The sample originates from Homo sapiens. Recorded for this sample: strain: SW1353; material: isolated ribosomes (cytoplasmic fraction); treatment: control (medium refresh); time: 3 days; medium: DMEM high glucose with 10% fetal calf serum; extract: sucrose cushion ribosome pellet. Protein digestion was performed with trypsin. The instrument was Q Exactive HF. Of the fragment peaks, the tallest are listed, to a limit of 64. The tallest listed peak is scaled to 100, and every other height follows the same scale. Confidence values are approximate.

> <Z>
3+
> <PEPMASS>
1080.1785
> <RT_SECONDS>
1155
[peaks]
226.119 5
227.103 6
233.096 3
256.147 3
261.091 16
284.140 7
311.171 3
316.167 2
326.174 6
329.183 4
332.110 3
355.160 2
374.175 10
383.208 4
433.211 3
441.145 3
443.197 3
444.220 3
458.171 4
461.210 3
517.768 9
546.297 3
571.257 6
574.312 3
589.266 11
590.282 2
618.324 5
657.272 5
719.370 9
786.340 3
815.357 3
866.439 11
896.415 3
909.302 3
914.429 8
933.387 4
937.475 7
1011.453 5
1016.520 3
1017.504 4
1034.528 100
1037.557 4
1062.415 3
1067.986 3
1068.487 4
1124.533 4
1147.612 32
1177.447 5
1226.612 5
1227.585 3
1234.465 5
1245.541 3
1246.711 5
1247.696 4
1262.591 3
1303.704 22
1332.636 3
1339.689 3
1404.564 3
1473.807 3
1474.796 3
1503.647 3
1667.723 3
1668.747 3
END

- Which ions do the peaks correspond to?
  1034.53 -> y9; 1147.61 -> y10; 1303.70 -> y12; 261.09 -> b2; 589.27 -> b5; 866.44 -> y7; 374.18 -> b3; 517.77 -> y9++; 719.37 -> y6; 914.43 -> b8; 937.48 -> y8; 571.26 -> b5-H2O; 227.10 -> int. PE; 326.17 -> int. PEV; 657.27 -> int. PEVSED; 226.12 -> int. QP; 618.32 -> y5; 1017.50 -> y9-NH3; 329.18 -> int. LSQ; 896.42 -> b8-H2O; 461.21 -> b4; 233.10 -> a2; 574.31 -> y10++; 1245.54 -> b11; 311.17 -> int. LSQ-H2O; 443.20 -> b4-H2O; 1016.52 -> y9-H2O; 433.21 -> a4; 332.11 -> int. SED; 1473.81 -> y14; 815.36 -> b7; 1503.65 -> b13-H2O; 316.17 -> int. PAF; 355.16 -> int. QPE

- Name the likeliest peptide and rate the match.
  #1 MELSQPEVSEDFEEDGLGVLPAFTSNLER	very strong, 99%